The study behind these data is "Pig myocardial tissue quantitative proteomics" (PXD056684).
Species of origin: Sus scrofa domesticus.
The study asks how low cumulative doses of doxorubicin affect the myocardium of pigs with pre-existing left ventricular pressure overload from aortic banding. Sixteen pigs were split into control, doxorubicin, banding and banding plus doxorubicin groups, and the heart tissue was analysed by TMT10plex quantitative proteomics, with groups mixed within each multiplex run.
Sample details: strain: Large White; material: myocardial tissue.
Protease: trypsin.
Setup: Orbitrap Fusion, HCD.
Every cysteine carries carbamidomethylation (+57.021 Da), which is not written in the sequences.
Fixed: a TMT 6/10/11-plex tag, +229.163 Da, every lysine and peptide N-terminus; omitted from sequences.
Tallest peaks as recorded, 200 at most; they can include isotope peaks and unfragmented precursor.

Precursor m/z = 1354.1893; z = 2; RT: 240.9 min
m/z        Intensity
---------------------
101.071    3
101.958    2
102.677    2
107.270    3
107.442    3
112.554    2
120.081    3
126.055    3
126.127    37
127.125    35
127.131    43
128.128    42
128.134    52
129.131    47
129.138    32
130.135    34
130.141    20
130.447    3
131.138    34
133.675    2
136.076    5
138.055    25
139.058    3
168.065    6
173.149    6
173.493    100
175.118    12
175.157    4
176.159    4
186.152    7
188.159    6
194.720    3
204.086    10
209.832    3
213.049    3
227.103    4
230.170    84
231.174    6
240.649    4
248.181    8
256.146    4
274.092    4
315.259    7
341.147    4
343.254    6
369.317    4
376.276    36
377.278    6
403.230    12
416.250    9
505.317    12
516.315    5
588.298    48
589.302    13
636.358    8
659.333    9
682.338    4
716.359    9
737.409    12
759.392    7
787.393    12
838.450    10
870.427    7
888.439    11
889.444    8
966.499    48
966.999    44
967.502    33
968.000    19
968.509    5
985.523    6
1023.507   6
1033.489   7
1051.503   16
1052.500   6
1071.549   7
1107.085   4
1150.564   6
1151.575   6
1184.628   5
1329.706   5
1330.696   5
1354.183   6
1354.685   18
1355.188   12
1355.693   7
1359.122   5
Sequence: WGDAGATYVVESTGVFTTMEK [secure]
Formula: C116[13C]8H189N25[15N]2O38S; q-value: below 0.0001; Observed mass: 2706.364 Da
Matched peaks: immonium F = 120.081, tag reporter = 126.127, tag reporter = 127.125, tag reporter = 127.131, tag reporter = 128.128, tag reporter = 128.134, tag reporter = 129.131, tag reporter = 129.138, tag reporter = 130.135, tag reporter = 130.141, tag reporter = 131.138, immonium Y = 136.076, cleaved tag = 230.170, cleaved tag isotope = 231.174, y1 = 376.276, y1 isotope = 377.278, b1 = 416.250, y2 = 505.317, b3 = 588.298, b3 isotope = 589.302, y3 = 636.358, b4 = 659.333, b5 = 716.359, y4 = 737.409, b6 = 787.393, y5 = 838.450, b7-H2O = 870.427, b7 = 888.439, b7 isotope = 889.444, y6 = 985.523, a8 = 1023.507, b8-H2O = 1033.489, b8 = 1051.503, b8 isotope = 1052.500, b9 = 1150.564, b9 isotope = 1151.575, precursor 2+ = 1354.183, precursor 2+ isotope = 1354.685, precursor 2+ 2nd isotope = 1355.188, precursor 2+ 3rd isotope = 1355.693